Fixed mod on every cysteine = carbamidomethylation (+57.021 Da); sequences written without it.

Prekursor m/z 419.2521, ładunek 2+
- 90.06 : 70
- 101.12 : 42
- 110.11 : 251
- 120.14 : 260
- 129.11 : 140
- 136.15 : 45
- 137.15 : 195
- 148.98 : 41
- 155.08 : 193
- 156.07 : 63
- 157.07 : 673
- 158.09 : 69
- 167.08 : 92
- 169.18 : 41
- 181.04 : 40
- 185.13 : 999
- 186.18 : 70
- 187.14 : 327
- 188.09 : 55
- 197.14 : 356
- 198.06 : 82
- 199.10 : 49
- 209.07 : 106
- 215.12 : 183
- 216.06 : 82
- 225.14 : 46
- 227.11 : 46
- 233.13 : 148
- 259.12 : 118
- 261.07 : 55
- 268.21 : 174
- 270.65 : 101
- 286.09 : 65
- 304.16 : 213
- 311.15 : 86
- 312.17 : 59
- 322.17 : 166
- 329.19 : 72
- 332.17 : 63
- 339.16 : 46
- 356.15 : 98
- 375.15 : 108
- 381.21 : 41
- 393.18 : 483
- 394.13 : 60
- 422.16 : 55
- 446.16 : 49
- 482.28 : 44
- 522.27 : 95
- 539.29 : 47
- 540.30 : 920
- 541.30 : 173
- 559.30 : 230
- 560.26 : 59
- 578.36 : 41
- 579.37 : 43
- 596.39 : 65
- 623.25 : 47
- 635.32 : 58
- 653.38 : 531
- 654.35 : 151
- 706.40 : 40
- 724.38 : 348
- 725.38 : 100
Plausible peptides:
1. LALFAHR[Label:13C(6)15N(4)] (99%)
Formula: C33[13C]6H62N8[15N]4O8
Calculated monoisotopic mass: 836.4896 Da
Precursor mass error: +0.0 ppm
Matched intensity: 58%
Bonds covered: 5 of 6
Species: Homo sapiens
Residues whose order the peaks leave open: H6-R7
Fragment ions:
322.17 y2
393.18 y3
540.30 y4
270.65 y4(2+)
653.38 y5
724.38 y6
304.16 y2-H2O
375.15 y3-H2O
522.27 y4-H2O
706.40 y6-H2O
157.07 a2
167.08 b2-H2O or y1-H2O
185.13 y1 or b2
110.11 Imm-H
120.14 Imm-F
394.13 y3 iso1
541.30 y4 iso1
654.35 y5 iso1
725.38 y6 iso1

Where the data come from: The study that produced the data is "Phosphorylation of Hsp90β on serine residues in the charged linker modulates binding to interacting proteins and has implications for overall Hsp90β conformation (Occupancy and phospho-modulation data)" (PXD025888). Material from Homo sapiens was analysed. Spectrometer: Orbitrap Fusion. Fragments were measured at unit resolution, so match them within 0.5 m/z.